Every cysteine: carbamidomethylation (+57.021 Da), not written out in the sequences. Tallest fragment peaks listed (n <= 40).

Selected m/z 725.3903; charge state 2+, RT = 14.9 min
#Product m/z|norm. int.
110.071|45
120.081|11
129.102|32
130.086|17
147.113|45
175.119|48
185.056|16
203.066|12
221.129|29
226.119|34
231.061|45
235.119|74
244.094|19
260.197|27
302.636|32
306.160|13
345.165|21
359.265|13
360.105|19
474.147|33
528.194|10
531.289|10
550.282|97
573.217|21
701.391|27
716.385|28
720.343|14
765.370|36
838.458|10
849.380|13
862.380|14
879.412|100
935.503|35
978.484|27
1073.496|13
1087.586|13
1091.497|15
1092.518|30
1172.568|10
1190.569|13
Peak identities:
- 110.071: imm H
- 129.102: y1-H2O
- 130.086: y1-NH3
- 147.113: y1
- 235.119: b2
- 260.197: y2
- 345.165: b3-H2O
- 359.265: y3
- 716.385: precursor-H2O++
- 849.380: b8
- 1073.496: b10-H2O
- 1087.586: y10
- 1091.497: b10
- 1172.568: b11-H2O
- 1190.569: b11
ID: HPQVDASNLEVIK - 0.99
Mods: none
Explained intensity: 34%
Order taken from the database: H1-P2, V4-N8, L9-E10
Further peaks fit a co-eluting peptide: DDENVNSQPFMR (2+, m/z 726.32): y1 175.119, b2 231.061, y2 306.160, b3 360.105, b4 474.147, y4 550.282, b5 573.217, y6 765.370, y7 879.412, y8 978.484, y9 1092.518

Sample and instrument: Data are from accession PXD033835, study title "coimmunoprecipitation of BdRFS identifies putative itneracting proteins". Sampled organism(s): Brachypodium distachyon. Experimental condition: material: leaf; health: healthy; extract: co-immunoprecipitation eluate, in-gel trypsin digest. Digestion was done with trypsin. Instrument and fragmentation method: Q Exactive HF, HCD.